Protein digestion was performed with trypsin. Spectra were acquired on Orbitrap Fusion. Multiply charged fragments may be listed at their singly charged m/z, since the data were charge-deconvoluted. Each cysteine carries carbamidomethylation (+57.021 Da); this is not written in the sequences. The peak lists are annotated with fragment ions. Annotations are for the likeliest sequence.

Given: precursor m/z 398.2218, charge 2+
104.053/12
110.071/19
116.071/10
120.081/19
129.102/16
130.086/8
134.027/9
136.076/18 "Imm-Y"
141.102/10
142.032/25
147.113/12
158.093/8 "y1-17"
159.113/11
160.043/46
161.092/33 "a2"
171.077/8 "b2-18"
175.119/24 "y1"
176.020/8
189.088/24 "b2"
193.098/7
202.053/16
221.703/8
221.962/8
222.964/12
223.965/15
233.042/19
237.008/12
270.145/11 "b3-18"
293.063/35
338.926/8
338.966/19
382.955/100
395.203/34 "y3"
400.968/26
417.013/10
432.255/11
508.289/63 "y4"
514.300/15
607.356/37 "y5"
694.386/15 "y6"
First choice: TSVLGYR, very strong
Modifications: none
Calculated monoisotopic mass: 794.4287 Da
Intensity explained: 34%
Cleavages seen: 5 of 6
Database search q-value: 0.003
Precursor neutral mass: 794.429 Da
Order not fixed by the main ion series: G5-Y6